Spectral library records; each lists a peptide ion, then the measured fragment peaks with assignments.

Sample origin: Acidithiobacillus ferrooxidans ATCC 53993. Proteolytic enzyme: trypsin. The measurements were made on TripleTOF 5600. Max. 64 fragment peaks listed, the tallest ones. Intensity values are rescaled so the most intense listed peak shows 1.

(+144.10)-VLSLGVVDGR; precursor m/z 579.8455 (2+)
112.085 <0.029>, 145.109 <0.348> [whole tag], 158.094 <0.069> [y1-NH3], 173.123 <0.031>, 175.119 <0.074> [y1], 185.150 <0.025>,
201.122 <0.033> [internal LS], 215.111 <0.091> [y2-NH3], 216.184 <0.241> [a1], 232.141 <0.880> [y2], 243.194 <0.027>, 244.178 <0.307> [b1],
256.163 <0.036> [internal GVV], 258.146 <0.103> [internal SLG], 270.187 <0.045>, 291.216 <0.038>, 296.197 <0.025>, 300.192 <0.026>,
312.133 <0.030>, 329.219 <0.067>, 330.139 <0.104> [y3-NH3], 339.204 <0.046>, 347.170 <0.075> [y3], 357.213 <0.122> [internal SLGV],
357.262 <0.128> [b2], 369.225 <0.041>, 371.223 <0.082>, 414.279 <0.029>, 416.297 <0.053> [a3], 426.285 <0.266> [b3-H2O],
429.209 <0.076> [y4-NH3], 438.271 <0.047>, 442.299 <0.054>, 444.295 <0.185> [b3], 446.237 <0.065> [y4], 452.282 <0.034>,
456.279 <0.049>, 470.295 <0.042>, 529.385 <0.036> [a4], 539.367 <0.107> [b4-H2O], 541.352 <0.034>, 545.303 <0.096> [y5],
557.377 <0.052> [b4], 569.377 <0.030>, 585.296 <0.052> [y6-NH3], 596.381 <0.034> [b5-H2O], 602.322 <0.389> [y6], 614.399 <0.258> [b5],
658.386 <0.027>, 673.336 <0.041>, 685.460 <0.036>, 698.396 <0.026>, 713.465 <0.075> [b6], 715.411 <0.243> [y7],
784.432 <0.052> [y8-H2O], 802.439 <0.653> [y8], 812.534 <0.030> [b7], 897.510 <0.067> [y9-H2O], 915.523 <1.000> [y9], 927.566 <0.065> [b8],
996.589 <0.059>, 1014.589 <0.946>, 1024.578 <0.026>, 1158.685 <0.601>
Match probability: 0.99

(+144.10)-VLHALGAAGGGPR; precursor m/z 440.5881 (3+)
102.060 <0.093>, 110.074 <0.712> [immonium H], 145.111 <0.202>, 175.111 <0.108>, 212.134 <0.112>, 215.116 <0.093>,
216.180 <0.113> [a1], 242.148 <0.102> [internal ALG], 244.183 <0.474>, 255.144 <0.448> [y2-NH3], 269.151 <0.106>, 291.218 <0.315>,
300.147 <0.094>, 312.167 <0.275> [y3-NH3], 322.186 <0.085> [internal LHA], 326.183 <0.104>, 329.230 <0.155>, 330.218 <0.085>,
357.263 <0.501> [b2], 368.232 <0.102> [b6++], 369.188 <0.203> [y4-NH3], 386.223 <0.092>, 388.253 <0.095>, 402.238 <0.132>,
420.258 <0.186>, 426.207 <0.152> [y5-NH3], 443.234 <0.431> [y5], 444.259 <0.797>, 466.319 <0.354>, 466.326 <0.466> [a3],
472.292 <0.178>, 494.317 <1.000> [b3], 501.294 <0.059>, 514.280 <0.424> [y6], 531.304 <0.084>, 532.293 <0.086>,
537.280 <0.038>, 545.271 <0.047>, 549.308 <0.047>, 557.348 <0.165>, 560.326 <0.038>, 565.345 <0.198>,
565.362 <0.191> [b4], 568.318 <0.038>, 572.329 <0.040>, 581.247 <0.053>, 585.311 <0.233> [y7], 589.335 <0.059>,
600.314 <0.050>, 624.295 <0.047>, 625.308 <0.038> [y8-NH3], 630.336 <0.066>, 642.330 <0.947> [y8], 648.305 <0.047>,
682.403 <0.100>, 702.380 <0.047>, 713.334 <0.021>, 718.422 <0.028>, 721.347 <0.028>, 755.404 <0.187> [y9],
783.506 <0.021>, 826.428 <0.047>, 900.466 <0.021>, 1059.667 <0.041>
Match probability: 0.99

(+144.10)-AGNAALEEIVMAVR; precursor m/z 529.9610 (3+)
102.055 <0.092> [immonium E], 110.072 <0.116>, 120.078 <0.066>, 145.115 <0.066>, 175.122 <0.118> [y1], 203.107 <0.077>,
215.140 <0.073>, 216.147 <0.071> [b1], 243.137 <0.059>, 257.156 <0.073> [y2-NH3], 259.094 <0.073> [internal EE], 260.123 <0.060>,
291.214 <0.166>, 328.195 <0.073> [y3-NH3], 333.187 <0.135>, 342.191 <0.080>, 345.224 <0.135> [y3], 354.174 <0.064>,
359.218 <0.137> [a3], 362.252 <0.233>, 365.204 <0.057>, 370.198 <0.153>, 387.213 <0.584> [b3], 425.262 <0.060>,
430.250 <0.310> [a4], 432.253 <0.074>, 446.238 <0.151>, 448.216 <0.180>, 458.251 <1.000> [b4], 461.314 <0.123>,
476.261 <0.293> [y4], 482.252 <0.094>, 484.275 <0.061>, 500.263 <0.199>, 501.286 <0.188>, 512.257 <0.063> [b5-NH3],
528.258 <0.186>, 538.353 <0.076>, 555.295 <0.106>, 572.338 <0.089>, 575.335 <0.498> [y5], 583.298 <0.127>,
585.276 <0.088>, 641.344 <0.089>, 642.364 <0.262> [b6], 682.370 <0.083>, 688.414 <0.198> [y6], 724.413 <0.168>,
739.393 <0.062>, 771.404 <0.212> [b7], 810.426 <0.060>, 810.430 <0.116>, 816.457 <0.116>, 817.467 <0.227> [y7],
837.496 <0.112>, 900.441 <0.072> [b8], 901.474 <0.113>, 946.487 <0.082> [y8], 947.509 <0.111>, 1048.574 <0.070>,
1048.591 <0.098>, 1059.593 <0.081> [y9], 1076.577 <0.105>, 1173.645 <0.096>
Match probability: 0.99

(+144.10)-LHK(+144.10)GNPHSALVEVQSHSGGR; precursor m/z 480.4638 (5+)
101.073 <0.072>, 110.073 <0.689> [immonium H], 145.111 <0.221>, 158.095 <0.079> [y1-NH3], 175.122 <0.129>, 185.144 <0.118>,
201.124 <0.101>, 207.124 <0.098> [internal PH-CO], 213.143 <0.077>, 225.099 <0.189> [internal HS], 228.186 <0.072>, 229.121 <0.141>,
235.116 <0.141> [internal PH], 272.155 <0.181>, 274.182 <0.070>, 280.180 <0.078> [b5+++], 289.164 <0.138> [y3], 291.178 <0.125>,
301.201 <0.163>, 339.160 <0.072>, 358.215 <0.114> [b7+++], 359.189 <0.121>, 376.191 <0.532> [y4], 393.209 <0.107>,
416.267 <0.072>, 423.187 <0.077>, 438.253 <0.138>, 444.266 <0.232> [internal K(+144.10)GN], 496.231 <0.075> [y5-NH3], 501.315 <0.144>,
513.247 <0.258> [y5], 553.323 <0.107>, 571.325 <0.120> [b8-H2O++], 581.328 <0.343> [internal HK(+144.10)GN], 583.265 <0.096> [y6-NH3], 600.284 <0.441> [y6],
649.390 <0.127>, 650.374 <0.075>, 693.396 <0.080>, 694.409 <0.326>, 711.324 <0.217> [y7-NH3], 713.400 <0.122> [b11-NH3++],
728.351 <0.301> [y7], 791.458 <0.080>, 810.514 <0.177> [a5], 827.409 <0.220> [y8], 838.505 <1.000>, 838.520 <0.243> [b5],
935.558 <0.235> [b6], 939.428 <0.080> [y9-NH3], 956.450 <0.254> [y9], 1027.587 <0.077>, 1044.623 <0.520>, 1055.522 <0.165> [y10],
1071.562 <0.177>, 1141.648 <0.163> [b8-H2O], 1159.640 <0.143>, 1159.649 <0.093> [b8], 1183.686 <0.130>, 1212.666 <0.151> [b9-H2O],
1230.683 <0.179>, 1230.690 <0.114> [b9], 1343.763 <0.079> [b10], 1375.780 <0.079>
Match probability: 0.99

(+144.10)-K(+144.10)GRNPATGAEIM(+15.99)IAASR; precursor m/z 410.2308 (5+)
102.060 <0.319>, 110.073 <0.270>, 112.087 <0.220> [immonium R-NH3], 145.111 <0.220> [whole tag], 158.063 <0.249>, 175.119 <0.425> [y1],
196.171 <0.773>, 197.172 <1.000>, 198.150 <0.125>, 202.114 <0.150>, 214.094 <0.149>, 245.125 <0.174> [y2-NH3],
246.173 <0.199>, 262.162 <0.156>, 291.213 <0.592>, 299.151 <0.156>, 316.166 <0.351> [y3-NH3], 333.194 <0.366> [y3],
348.240 <0.181>, 404.226 <0.482> [y4], 421.266 <0.248> [b5++], 434.249 <0.224>, 444.242 <0.174>, 457.282 <0.183>,
479.251 <0.149>, 506.254 <0.258>, 507.267 <0.183>, 517.310 <0.330> [y5], 521.818 <0.131>, 527.312 <0.199> [b8-NH3++],
528.293 <0.181>, 529.300 <0.200>, 535.303 <0.124>, 541.326 <0.156>, 543.339 <0.124>, 547.366 <0.149>,
553.344 <0.106>, 553.354 <0.156>, 555.248 <0.125>, 571.330 <0.206> [b9++], 583.350 <0.230>, 588.382 <0.149>,
600.360 <0.344>, 613.342 <0.140>, 621.858 <0.149>, 629.378 <0.174>, 630.433 <0.156> [b3], 727.447 <0.639> [b4-NH3],
744.459 <0.443> [b4], 804.444 <0.156>, 805.451 <0.174>, 841.532 <0.149> [b5], 884.567 <0.355>, 969.581 <0.124>,
986.640 <0.195>, 996.564 <0.165> [b7-NH3], 1070.621 <0.874> [b8], 1070.649 <0.131>, 1098.668 <0.100>, 1113.662 <0.501>,
1141.718 <0.106>, 1242.755 <0.124>, 1270.688 <0.510>, 1270.713 <0.124> [b10]
Match probability: 0.99